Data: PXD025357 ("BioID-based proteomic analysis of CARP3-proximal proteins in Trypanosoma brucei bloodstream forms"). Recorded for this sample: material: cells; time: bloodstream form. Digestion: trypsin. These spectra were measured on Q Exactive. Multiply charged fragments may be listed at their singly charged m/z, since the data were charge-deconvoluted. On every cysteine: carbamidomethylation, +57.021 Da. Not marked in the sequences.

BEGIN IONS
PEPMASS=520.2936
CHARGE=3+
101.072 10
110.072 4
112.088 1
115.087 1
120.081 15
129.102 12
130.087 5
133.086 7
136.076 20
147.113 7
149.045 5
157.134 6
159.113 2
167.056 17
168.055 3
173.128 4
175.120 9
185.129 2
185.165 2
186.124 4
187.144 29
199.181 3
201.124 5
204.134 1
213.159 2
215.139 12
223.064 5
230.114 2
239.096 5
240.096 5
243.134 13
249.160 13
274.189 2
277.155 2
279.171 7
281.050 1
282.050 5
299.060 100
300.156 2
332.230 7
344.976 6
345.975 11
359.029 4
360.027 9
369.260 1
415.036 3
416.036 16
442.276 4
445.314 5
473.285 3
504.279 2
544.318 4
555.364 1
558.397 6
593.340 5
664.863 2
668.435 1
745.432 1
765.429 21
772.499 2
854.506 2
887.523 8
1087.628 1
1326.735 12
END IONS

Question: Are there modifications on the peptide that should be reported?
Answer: The answer is no.

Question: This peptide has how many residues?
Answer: 14 residues long.

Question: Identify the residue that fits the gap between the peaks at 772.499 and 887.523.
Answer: Observed 115.024, residue mass 115.027, matched to aspartate (D).

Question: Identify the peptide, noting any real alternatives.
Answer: TLQESIDDVLIGKK
Posterior probability: 98%

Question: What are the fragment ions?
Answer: 147.113 -> y1, 332.230 -> y3, 445.314 -> y4, 558.397 -> y5, 772.499 -> y7, 887.523 -> y8, 1087.628 -> y10, 544.318 -> y10²⁺, 215.139 -> b2, 129.102 -> y1-H2O, 130.087 -> y1-NH3, 1326.735 -> y12-H2O, 187.144 -> a2, 101.072 -> immonium Q

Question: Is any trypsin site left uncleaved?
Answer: missed=1; after K13.